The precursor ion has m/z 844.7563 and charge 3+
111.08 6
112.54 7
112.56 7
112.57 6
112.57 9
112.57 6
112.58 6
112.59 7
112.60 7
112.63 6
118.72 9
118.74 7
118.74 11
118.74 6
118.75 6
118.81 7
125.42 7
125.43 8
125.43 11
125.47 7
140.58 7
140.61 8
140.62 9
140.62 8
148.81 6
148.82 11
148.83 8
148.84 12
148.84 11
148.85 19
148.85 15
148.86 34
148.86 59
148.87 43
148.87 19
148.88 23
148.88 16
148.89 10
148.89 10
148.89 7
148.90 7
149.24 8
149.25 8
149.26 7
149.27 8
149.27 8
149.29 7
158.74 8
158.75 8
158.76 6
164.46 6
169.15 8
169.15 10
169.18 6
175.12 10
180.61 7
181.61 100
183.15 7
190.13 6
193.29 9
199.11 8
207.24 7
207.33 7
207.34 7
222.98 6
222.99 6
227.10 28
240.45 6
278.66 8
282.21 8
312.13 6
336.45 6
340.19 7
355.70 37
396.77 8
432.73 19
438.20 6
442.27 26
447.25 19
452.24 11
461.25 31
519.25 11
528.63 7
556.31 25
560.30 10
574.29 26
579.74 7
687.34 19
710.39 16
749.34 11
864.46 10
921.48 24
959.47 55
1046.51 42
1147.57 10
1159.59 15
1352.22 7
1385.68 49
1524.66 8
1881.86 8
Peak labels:
y1 +R 175.12
y5 519.25
y7 +TE 749.34
y9 +PI 959.47
y10 +S 1046.51
y11 +L 1159.59
y13 +PE 1385.68
b1 +(tmtpro)-H 442.27
b3 +GG 556.31
b3²⁺ 278.66
b5 +PG 710.39
b5²⁺ 355.70
b7 +PG 864.46
b7²⁺ 432.73
b8 +G 921.48
b8²⁺ 461.25
b10 +PE 1147.57
b10²⁺ 574.29
b12²⁺ +PE 687.34
b8-H2O²⁺ 452.24
int PEL 340.19
int PGGPE 438.20
Plausible peptides:
1. (tmtpro)-HGGPGPGGPEPELSPITEGSEAR | high, 99%
Calculated monoisotopic mass: 2531.2577 Da | Mass error: -4.2 ppm | Protein: RelA-associated inhibitor (PPP1R13L, Q8WUF5) | Protein's organism: Homo sapiens | Order taken from the database: P4-G5, P6-G7, P9-E10, P11-E12, P15-I16, T17-E18, G19-A22

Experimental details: Organism: Homo sapiens. Sample conditions: material: Merkel cell carcinoma cells. Protease for the digest: trypsin. The instrument in this experiment was Orbitrap Eclipse; ions were fragmented by HCD.